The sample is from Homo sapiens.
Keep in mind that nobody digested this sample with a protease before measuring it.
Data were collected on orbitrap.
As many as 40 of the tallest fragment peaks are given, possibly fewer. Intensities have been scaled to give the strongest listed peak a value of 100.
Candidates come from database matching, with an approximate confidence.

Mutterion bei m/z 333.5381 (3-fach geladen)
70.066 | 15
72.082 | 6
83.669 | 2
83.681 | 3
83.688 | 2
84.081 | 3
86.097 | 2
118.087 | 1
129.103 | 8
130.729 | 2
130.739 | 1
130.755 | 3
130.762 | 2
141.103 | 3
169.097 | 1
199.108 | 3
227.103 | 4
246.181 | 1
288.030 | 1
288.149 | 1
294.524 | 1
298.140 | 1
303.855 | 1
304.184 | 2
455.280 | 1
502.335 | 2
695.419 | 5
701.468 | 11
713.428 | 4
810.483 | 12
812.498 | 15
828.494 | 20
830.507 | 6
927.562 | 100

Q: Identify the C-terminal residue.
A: Valine (V)

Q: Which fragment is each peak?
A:
ion	m/z
y1	118.087
y2	246.181
y4	502.335
y6	701.468
y7	830.507
y8	927.562
b2	169.097
b3	298.140
y7-H2O	812.498
y8-H2O^2+	455.280
b6-H2O^2+	304.184
a2	141.103
int. PE-CO	199.108
int. PE	227.103
Imm-P	70.066
Imm-V	72.082
Imm-K-NH3	84.081

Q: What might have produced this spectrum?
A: APEAKKQKV (prob. 99%)

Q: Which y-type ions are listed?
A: y1, y2, y4, y6, y7 and y8.